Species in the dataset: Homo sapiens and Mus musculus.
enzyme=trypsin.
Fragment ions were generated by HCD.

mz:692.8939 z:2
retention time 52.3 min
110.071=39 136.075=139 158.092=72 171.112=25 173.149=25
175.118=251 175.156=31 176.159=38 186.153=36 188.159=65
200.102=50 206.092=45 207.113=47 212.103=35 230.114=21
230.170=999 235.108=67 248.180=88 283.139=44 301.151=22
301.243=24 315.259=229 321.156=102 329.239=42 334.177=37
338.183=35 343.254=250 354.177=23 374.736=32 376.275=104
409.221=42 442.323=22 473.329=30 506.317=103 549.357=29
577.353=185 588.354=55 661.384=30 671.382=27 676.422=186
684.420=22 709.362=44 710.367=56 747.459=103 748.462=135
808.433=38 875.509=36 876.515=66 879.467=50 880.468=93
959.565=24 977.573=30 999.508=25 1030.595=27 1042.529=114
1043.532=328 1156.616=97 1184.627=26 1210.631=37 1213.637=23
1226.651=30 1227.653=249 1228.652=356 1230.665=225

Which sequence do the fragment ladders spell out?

The 2+ precursor ion, m/z 692.8939, has neutral mass 1383.773 Da.

In the y series, reading runs from the C-terminus and begins at water plus a proton (19.018):
y1 175.118: +156.100 = R
y2 338.183: +163.065 = Y
y3 409.221: +71.038 = A
y(n) 709.362: +300.141 = tentatively H + Y, or N + W, order unknown
y(n) 808.433: +99.071 = V
y(n) 879.467: +71.034 = A
y(n) 1042.529: +163.062 = Y
The gap from the last y ion to the whole peptide (MH+) is 342.25, which corresponds to L/I with the terminal +229.16

The b series is read from the N-terminus and starts from a proton (1.007):
b1 343.254: +342.247 = L/I with the terminal +229.16
b2 506.317: +163.063 = Y
b3 577.353: +71.036 = A
b4 676.422: +99.069 = V
b5 747.459: +71.037 = A

b 747.459 plus y 409.221 differs from the neutral mass plus two protons by 229.11 = tentatively Q + T, order unknown

Partial sequence: (+229.16)-LYAVA(229.11 Da)AYR. L stands for leucine or isoleucine, which have the same mass.

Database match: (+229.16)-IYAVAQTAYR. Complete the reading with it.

QT weighs 229.106, for the gap of 229.11.
The peptide's calculated mass is 1383.771 Da.

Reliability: very high, 99%
Annotation: cleaved tag 230.17; y1 175.12; b1 343.25; a1 315.26; b4 676.42; b3 577.35; Y immonium 136.08; y9 1042.53; b5 747.46; b2 506.32; y2-NH3 321.16; y1-NH3 158.09; y8 879.47; AQT-H2O internal 283.14; y6 709.36; y3 409.22; y7 808.43; YAV internal 334.18; y2 338.18; a3 549.36; AQT internal 301.15